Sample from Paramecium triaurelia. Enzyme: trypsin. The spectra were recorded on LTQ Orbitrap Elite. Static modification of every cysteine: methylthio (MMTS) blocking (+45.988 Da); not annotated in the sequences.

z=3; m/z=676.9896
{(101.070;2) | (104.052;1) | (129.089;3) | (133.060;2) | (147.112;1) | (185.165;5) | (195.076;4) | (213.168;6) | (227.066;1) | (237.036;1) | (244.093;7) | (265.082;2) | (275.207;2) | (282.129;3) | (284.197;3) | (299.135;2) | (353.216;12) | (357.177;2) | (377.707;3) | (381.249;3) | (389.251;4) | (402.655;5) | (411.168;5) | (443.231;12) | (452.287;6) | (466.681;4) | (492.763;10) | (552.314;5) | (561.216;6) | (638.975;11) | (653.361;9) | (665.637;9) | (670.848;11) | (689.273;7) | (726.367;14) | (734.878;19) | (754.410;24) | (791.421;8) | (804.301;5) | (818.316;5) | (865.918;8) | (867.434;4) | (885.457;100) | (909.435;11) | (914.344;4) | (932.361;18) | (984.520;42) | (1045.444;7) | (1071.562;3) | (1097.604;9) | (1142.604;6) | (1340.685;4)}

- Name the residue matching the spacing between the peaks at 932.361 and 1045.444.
  The difference is 113.083, which corresponds to leucine or isoleucine (L/I), residue mass 113.084.

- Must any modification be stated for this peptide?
  None to report.

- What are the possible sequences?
    NPSCIQDQIVMTTYNKK (0.98)

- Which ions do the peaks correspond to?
  147.112,y1
275.207,y2
389.251,y3
552.314,y4
653.361,y5
754.410,y6
377.707,y6++
885.457,y7
443.231,y7++
984.520,y8
492.763,y8++
1097.604,y9
1340.685,y11
670.848,y11++
734.878,y12++
791.421,y13++
865.918,y14++
909.435,y15++
638.975,y16+++
299.135,b3
561.216,b5
689.273,b6
804.301,b7
932.361,b8
1045.444,b9
867.434,y7-H2O
726.367,y12-NH3++
195.076,b2-NH3
914.344,b8-H2O
237.036,int SC
244.093,int QD
357.177,int IQD
101.070,immonium Q
104.052,immonium M